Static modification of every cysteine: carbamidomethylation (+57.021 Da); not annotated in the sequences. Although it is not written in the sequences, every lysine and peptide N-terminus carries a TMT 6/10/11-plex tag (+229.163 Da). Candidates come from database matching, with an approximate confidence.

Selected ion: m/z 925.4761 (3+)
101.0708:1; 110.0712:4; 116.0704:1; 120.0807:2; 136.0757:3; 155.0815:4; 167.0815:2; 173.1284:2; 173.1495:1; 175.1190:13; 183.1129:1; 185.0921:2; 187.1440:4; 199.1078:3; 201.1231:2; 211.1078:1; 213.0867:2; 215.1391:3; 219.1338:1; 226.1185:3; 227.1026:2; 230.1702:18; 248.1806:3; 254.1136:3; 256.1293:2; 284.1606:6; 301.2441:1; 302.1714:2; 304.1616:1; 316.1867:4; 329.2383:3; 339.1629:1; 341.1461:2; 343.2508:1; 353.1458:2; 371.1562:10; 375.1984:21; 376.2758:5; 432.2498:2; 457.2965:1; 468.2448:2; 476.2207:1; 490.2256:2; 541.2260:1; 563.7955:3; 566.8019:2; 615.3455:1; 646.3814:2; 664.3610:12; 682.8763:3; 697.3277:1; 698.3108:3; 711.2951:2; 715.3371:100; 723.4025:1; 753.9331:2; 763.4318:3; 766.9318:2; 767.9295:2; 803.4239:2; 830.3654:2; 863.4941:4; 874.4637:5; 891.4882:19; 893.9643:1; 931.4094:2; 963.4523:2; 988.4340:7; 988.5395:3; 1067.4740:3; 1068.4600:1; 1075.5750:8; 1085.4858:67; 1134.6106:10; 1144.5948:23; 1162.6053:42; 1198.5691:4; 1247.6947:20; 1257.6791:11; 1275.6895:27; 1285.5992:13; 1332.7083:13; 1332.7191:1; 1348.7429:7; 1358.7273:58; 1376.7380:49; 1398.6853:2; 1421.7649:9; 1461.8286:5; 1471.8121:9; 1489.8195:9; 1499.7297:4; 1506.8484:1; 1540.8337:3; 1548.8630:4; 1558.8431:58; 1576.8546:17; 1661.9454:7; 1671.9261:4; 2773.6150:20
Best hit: RYDVGAPSSITISLPGTDPQDAER
Match probability: 0.99
Precursor error: -0.7 ppm
Matched intensity: 86%
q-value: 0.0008
Taxon: Homo sapiens
Neutral mass: 2773.406 Da
Order taken from the database: R1-D3, G5-A6, P19-Q20
What each peak is: 175.1190 is y1, 304.1616 is y2, 375.1984 is y3, 490.2256 is y4, 715.3371 is y6, 830.3654 is y7, 931.4094 is y8, 988.4340 is y9, 1085.4858 is y10, 1198.5691 is y11, 1285.5992 is y12, 1398.6853 is y13, 1499.7297 is y14, 664.3610 is b3, 763.4318 is b4, 891.4882 is b6, 988.5395 is b7, 1075.5750 is b8, 1162.6053 is b9, 1275.6895 is b10, 1376.7380 is b11, 1489.8195 is b12, 1576.8546 is b13, 697.3277 is y6-H2O, 698.3108 is y6-NH3, 1067.4740 is y10-H2O, 1068.4600 is y10-NH3, 803.4239 is b5-NH3, 874.4637 is b6-NH3, 1144.5948 is b9-H2O, 1257.6791 is b10-H2O, 1358.7273 is b11-H2O, 1471.8121 is b12-H2O, 1558.8431 is b13-H2O, 1671.9261 is b14-H2O, 863.4941 is a6, 1134.6106 is a9, 1247.6947 is a10, 1348.7429 is a11, 1461.8286 is a12, 1548.8630 is a13, 155.0815 is internal-PG, 167.0815 is internal-PS-H2O, 173.1284 is internal-SI-CO, 183.1129 is internal-SI-H2O, 185.0921 is internal-PS, 187.1440 is internal-IT-CO, 201.1231 is internal-SI, 213.0867 is internal-DP, 215.1391 is internal-IT, 226.1185 is internal-PQ, 256.1293 is internal-APS, 284.1606 is internal-SIT-H2O, 302.1714 is internal-SIT, 341.1461 is internal-DPQ, 371.1562 is internal-PGTD, 541.2260 is internal-PQDAE, 101.0708 is Q immonium, 136.0757 is Y immonium, 230.1702 is tag ion

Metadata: Origin (species): Homo sapiens. Sample details: material: esophageal biopsy; multiplexed: Barrett's esophagus, paired adjacent normal and non-Barrett's control biopsies. The protease here was trypsin. Measurements were performed with Q Exactive HF-X as the instrument. Where isotope peaks gave a fragment's charge, it was converted to its singly charged m/z.